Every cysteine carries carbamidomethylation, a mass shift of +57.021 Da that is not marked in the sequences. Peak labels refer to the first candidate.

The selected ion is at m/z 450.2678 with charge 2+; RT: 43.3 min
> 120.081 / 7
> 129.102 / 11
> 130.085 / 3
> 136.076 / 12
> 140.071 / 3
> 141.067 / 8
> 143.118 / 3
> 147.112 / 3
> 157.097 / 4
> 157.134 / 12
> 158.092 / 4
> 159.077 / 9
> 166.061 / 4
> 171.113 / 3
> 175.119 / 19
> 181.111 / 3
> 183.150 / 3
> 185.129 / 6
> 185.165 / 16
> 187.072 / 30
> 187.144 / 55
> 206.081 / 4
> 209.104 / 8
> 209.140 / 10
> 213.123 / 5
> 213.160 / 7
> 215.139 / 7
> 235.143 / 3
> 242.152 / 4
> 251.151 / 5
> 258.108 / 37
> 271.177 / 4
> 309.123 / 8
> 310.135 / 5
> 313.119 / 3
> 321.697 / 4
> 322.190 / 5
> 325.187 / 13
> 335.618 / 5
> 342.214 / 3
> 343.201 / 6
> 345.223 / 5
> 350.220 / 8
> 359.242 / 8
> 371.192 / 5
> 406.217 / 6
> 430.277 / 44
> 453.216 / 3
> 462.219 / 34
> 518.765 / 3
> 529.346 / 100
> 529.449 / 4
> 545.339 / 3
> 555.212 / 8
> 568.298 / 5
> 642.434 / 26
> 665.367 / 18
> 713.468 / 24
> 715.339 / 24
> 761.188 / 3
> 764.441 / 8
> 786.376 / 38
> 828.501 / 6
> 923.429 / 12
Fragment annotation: 529.346 -> y5 | 430.277 -> y4 | 258.108 -> b3 | 187.072 -> b2 | 642.434 -> y6 | 713.468 -> y7 | 175.119 -> y1 | 185.165 -> int. IV-CO | 157.134 -> int. AI-CO | 159.077 -> a2 | 359.242 -> y3 | 213.160 -> int. IV | 185.129 -> int. AI | 828.501 -> y8 | 371.192 -> b4 | 242.152 -> int. VAA | 271.177 -> y2-NH3 | 158.092 -> y1-NH3 | 342.214 -> y3-NH3 | 143.118 -> int. VA-CO | 171.113 -> int. VA
Proposed peptide: ADAIVAAIR
Confidence in the match: almost certain
Precursor mass error: -2.9 ppm; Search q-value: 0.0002; Protein: adenosine deaminase (AO090011000062, Q2U1E5); Location: 63-71; Taxon: Aspergillus oryzae; Observed mass: 898.521 Da

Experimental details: The study's record names Lathyrus oleraceus and Aspergillus oryzae RIB40. The sample: material: aqueous extract of colonized pea; time: 7 days; medium: whole yellow pea (solid-state fermentation). The protein sample was treated with trypsin for digestion. Spectrometer: Orbitrap Exploris 480.